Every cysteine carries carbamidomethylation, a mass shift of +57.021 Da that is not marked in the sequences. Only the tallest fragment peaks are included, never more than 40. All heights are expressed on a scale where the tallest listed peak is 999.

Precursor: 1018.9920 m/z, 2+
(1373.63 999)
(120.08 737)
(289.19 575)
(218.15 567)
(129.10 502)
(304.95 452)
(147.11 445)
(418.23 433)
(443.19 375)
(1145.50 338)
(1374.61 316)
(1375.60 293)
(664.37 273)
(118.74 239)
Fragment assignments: {"147.11": "y1", "218.15": "y2", "289.19": "y3", "418.23": "y4", "664.37": "y6", "443.19": "b4", "1145.50": "b10", "1373.63": "b12", "129.10": "y1-H2O", "120.08": "F immonium"}
Rank 1: RGNDLETETELDFVEAAK (90%)
Mods: none; Monoisotopic mass: 2035.9698 Da; Bonds covered: 7 of 17; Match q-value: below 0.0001; Source protein: Chaperone protein DnaJ 1 (dnaJ1, P9WNV9); Position in protein: 146-163

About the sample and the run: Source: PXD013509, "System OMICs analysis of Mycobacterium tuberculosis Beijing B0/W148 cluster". Source organism: Mycobacterium tuberculosis. The sample: material: cells; medium: Middlebrook 7H9 with OADC; extract: whole-cell lysate, in-gel trypsin digest. Digestion was done with trypsin. The mass spectrometer used for acquisition was Q Exactive.